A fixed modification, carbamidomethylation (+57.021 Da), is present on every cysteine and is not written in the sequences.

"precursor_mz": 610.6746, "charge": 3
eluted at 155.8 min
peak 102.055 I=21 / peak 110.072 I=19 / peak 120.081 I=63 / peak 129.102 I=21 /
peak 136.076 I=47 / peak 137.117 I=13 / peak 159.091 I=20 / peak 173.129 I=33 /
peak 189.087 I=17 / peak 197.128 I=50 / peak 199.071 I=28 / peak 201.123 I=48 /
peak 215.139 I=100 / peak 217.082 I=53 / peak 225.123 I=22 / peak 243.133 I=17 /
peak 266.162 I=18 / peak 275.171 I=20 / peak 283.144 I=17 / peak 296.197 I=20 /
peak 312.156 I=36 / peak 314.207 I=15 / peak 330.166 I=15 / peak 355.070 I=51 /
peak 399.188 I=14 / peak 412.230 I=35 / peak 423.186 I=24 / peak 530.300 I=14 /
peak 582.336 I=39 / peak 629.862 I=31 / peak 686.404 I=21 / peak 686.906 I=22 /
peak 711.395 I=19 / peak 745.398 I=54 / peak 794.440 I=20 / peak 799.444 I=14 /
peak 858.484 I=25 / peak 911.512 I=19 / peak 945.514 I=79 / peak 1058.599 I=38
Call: ELSELSLLSLYGIHKQ 99%
Mods: none
Molecular formula: C83H136N20O26
Theoretical neutral mass: 1828.9935 Da
Error: +4.6 ppm
Protein: Prostatic acid phosphatase (ACP3, P15309)
Residues: 237-252
Protein's organism: Homo sapiens
Precursor neutral mass: 1829.002 Da
Interpreted peaks: a1 at 102.055, imm(H) at 110.072, imm(Y) at 136.076, int LS-CO at 173.129, int SE-CO at 189.087, int SE-H2O at 199.071, int LS at 201.123, a2 at 215.139, int SE at 217.082, b2-H2O at 225.123, b2 at 243.133, int HK at 266.162, y2 at 275.171, int LSL-H2O at 296.197, b3-H2O at 312.156, int LSL at 314.207, b3 at 330.166, y3 at 412.230, y5 at 582.336, y11(2+) at 629.862, y12(2+) at 686.404, y12(2+) M+1 at 686.906, y6 at 745.398, y14(2+) at 794.440, y7 at 858.484, y8 at 945.514, y9 at 1058.599

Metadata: Source species: Homo sapiens. Peptide fragmentation: HCD.